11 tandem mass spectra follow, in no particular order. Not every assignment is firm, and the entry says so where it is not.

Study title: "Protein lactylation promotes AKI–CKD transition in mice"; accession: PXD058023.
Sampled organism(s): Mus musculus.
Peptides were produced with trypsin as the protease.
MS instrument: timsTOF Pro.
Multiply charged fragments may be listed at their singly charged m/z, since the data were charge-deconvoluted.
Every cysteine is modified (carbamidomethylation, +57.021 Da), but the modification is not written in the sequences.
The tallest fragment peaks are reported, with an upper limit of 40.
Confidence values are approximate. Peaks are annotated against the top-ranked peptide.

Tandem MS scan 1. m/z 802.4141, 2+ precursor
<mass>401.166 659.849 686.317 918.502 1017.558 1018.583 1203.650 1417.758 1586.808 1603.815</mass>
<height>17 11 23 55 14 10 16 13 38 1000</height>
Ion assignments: 401.166 b4, 659.849 y10++, 686.317 b6, 918.502 y7, 1017.558 y8, 1203.650 y9, 1417.758 y11, 1603.815 precursor
Plausible peptides:
1. DAVDWVHYK[hydroxyisobutyryl]GSLK	0.35

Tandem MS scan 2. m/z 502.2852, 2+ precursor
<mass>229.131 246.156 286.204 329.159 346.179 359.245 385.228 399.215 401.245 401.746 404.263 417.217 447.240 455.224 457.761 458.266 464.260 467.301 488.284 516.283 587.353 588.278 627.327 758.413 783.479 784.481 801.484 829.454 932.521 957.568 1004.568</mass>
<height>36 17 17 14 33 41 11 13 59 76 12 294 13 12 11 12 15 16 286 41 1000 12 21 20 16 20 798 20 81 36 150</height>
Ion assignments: 229.131 y2-NH3, 246.156 y2, 346.179 int(MK[hydroxyisobutyryl]), 401.245 y6++, 417.217 b3, 457.761 y7-H2O++, 458.266 y7-H2O++ isotope, 488.284 y4, 516.283 b4, 587.353 y5, 758.413 b6, 783.479 y6-H2O, 801.484 y6, 829.454 b7, 932.521 y7
Plausible peptides:
1. AMK[hydroxyisobutyryl]VELAR	0.90
Error: +2.6 ppm; Intensity explained: 85%; Order taken from the database: E5-L6

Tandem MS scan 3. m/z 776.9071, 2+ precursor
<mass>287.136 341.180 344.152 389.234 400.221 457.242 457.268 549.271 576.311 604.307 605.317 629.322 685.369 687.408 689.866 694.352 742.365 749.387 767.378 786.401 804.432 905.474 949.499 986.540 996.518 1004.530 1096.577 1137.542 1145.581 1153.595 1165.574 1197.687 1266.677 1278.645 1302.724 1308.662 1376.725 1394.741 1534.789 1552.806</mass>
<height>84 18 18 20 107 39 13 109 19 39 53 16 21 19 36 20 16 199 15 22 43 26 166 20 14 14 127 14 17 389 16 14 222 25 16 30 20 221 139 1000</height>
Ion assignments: 287.136 b3, 389.234 y3, 400.221 b4, 457.242 b5, 549.271 y4, 604.307 b6, 749.387 y6, 804.432 b7, 905.474 b8, 949.499 y7, 986.540 b9-H2O, 1004.530 b9, 1096.577 y8, 1153.595 y9, 1266.677 y10, 1376.725 y11-H2O, 1394.741 y11, 1552.806 precursor
Plausible peptides:
1. SAQLGFK[Lactyl]TVCIEK	0.75

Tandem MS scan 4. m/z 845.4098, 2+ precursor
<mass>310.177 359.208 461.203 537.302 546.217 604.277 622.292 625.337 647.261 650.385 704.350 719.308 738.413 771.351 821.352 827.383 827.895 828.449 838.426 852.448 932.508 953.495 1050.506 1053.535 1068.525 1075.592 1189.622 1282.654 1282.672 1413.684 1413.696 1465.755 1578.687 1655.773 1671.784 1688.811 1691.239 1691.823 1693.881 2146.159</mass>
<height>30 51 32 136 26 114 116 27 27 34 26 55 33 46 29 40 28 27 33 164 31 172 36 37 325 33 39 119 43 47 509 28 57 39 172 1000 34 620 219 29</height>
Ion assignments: 310.177 y2, 537.302 y4, 604.277 b4-H2O, 622.292 b4, 650.385 y5, 719.308 b5-H2O, 852.448 y7, 953.495 y8, 1050.506 y9-H2O, 1068.525 y9, 1282.654 y10, 1413.696 y11
Plausible peptides:
1. EFMK[hydroxyisobutyryl]DTDSINLYK	0.90
Error: +4.9 ppm; Intensity explained: 39%; Order taken from the database: E1-F2, D7-S8, N10-L11, Y12-K13

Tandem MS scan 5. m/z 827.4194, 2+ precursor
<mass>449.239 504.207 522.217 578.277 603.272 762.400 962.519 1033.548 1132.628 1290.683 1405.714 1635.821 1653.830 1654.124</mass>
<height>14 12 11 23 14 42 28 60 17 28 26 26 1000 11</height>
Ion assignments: 449.239 y3, 504.207 b5-H2O, 522.217 b5, 578.277 y4, 603.272 b6-H2O, 762.400 y6, 962.519 y7, 1033.548 y8, 1132.628 y9, 1290.683 y11, 1405.714 y12, 1653.830 precursor
Plausible peptides:
1. TFDSAVAK[Lactyl]ALEHHR	0.75

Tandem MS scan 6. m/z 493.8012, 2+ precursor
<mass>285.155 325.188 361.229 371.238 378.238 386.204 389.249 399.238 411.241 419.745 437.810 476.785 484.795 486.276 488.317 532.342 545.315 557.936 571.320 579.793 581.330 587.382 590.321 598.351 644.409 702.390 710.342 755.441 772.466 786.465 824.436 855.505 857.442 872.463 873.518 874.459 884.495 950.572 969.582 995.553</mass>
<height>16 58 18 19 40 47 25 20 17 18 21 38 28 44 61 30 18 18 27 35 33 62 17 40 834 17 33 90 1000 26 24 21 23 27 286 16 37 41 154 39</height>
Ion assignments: 285.155 int(QGV), 325.188 b3-H2O, 371.238 y2-H2O, 386.204 int(TQGV), 389.249 y2, 484.795 precursor-H2O++, 488.317 y3, 581.330 b6-NH3, 587.382 y4, 598.351 b6, 644.409 y5, 755.441 y6-NH3, 772.466 y6, 855.505 y7-H2O, 873.518 y7
Plausible peptides:
1. LTQGVVK[hydroxyisobutyryl]R	0.90
Error: -4.2 ppm; Intensity explained: 77%; Order taken from the database: K7-R8

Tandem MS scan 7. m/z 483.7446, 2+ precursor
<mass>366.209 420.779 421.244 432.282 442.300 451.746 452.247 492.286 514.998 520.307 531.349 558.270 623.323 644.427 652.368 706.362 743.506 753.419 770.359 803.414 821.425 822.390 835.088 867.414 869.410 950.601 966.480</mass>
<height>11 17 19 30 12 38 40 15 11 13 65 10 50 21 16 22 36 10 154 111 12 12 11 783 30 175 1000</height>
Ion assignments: 451.746 precursor-CH4SO++, 452.247 precursor-CH4SO++ isotope, 492.286 y3, 623.323 y4, 706.362 y5-CH4SO, 770.359 y5, 803.414 y6-CH4SO, 867.414 y6, 966.480 precursor
Plausible peptides:
1. VPM[Oxidation]MK[hydroxyisobutyryl]MK	0.65
2. VPM[Oxidation]MKMK[hydroxyisobutyryl]	0.20
The site of the modification is ambiguous.

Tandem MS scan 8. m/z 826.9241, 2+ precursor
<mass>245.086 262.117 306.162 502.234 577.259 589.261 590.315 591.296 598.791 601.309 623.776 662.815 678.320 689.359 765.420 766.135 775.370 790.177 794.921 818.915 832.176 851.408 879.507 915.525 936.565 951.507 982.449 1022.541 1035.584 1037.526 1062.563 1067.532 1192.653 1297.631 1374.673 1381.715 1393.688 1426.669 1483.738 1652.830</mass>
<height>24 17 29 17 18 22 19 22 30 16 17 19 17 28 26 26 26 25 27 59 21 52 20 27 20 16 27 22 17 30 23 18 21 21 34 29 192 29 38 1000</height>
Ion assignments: 306.162 y2, 591.296 y5, 598.791 y9++, 794.921 precursor-CH4SO++, 851.408 y7, 915.525 b7, 982.449 y8, 1062.563 b8, 1297.631 y10, 1426.669 y11
Plausible peptides:
1. IIETK[hydroxyisobutyryl]MLM[Oxidation]GEVMR	0.40

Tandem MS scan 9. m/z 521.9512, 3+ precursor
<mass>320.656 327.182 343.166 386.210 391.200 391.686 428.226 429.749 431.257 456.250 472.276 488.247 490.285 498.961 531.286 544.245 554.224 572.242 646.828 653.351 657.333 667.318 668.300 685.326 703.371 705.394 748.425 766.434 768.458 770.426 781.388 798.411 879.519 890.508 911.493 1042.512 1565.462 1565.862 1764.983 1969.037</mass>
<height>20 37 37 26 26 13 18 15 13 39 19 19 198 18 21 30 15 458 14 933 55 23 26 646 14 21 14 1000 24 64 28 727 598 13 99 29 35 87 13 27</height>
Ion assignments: 327.182 y4++, 343.166 b6++, 391.200 b7-NH3++, 431.257 y6-H2O++, 456.250 b8++, 472.276 y3-H2O, 490.285 y3, 544.245 a5, 572.242 b5, 653.351 y4, 657.333 a6, 667.318 b6-H2O, 668.300 b6-NH3, 685.326 b6, 748.425 y5-H2O, 766.434 y5, 781.388 b7-NH3, 798.411 b7, 879.519 y6, 911.493 b8
Plausible peptides:
1. GRDNELLIYK[hydroxyisobutyryl]EK	0.40

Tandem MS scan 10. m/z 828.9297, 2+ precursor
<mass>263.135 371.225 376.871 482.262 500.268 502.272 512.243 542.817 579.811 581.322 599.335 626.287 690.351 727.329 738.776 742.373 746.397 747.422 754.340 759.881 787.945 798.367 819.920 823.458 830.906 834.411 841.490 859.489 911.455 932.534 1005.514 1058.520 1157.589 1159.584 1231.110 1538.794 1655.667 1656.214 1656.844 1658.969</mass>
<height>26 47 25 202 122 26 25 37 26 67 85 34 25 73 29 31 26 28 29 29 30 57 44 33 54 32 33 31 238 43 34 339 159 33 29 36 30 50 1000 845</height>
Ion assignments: 482.262 b4-H2O, 500.268 b4, 512.243 y4, 581.322 b5-H2O, 599.335 b5, 626.287 y5, 727.329 y6, 746.397 b6, 798.367 y7, 819.920 precursor-H2O++, 841.490 b7-H2O, 859.489 b7, 911.455 y8, 1058.520 y9, 1157.589 y10
Plausible peptides:
1. EVGK[hydroxyisobutyryl]VFLATNSDYK	0.90
Error: +2.5 ppm; Intensity explained: 37%; Order taken from the database: E1-K4, S11-K14

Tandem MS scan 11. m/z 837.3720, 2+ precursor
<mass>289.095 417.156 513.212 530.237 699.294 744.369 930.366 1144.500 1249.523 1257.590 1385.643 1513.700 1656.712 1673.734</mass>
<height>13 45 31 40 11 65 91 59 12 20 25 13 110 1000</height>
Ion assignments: 289.095 b2, 417.156 b3, 513.212 b4-NH3, 530.237 b4, 744.369 b5, 930.366 y7, 1144.500 y8, 1249.523 b9, 1257.590 y9, 1385.643 y10, 1513.700 y11, 1673.734 precursor
Plausible peptides:
1. CQQLK[hydroxyisobutyryl]SCEEFMK	0.90
Error: +2.1 ppm; Intensity explained: 92%; Order taken from the database: S6-E9, F10-K12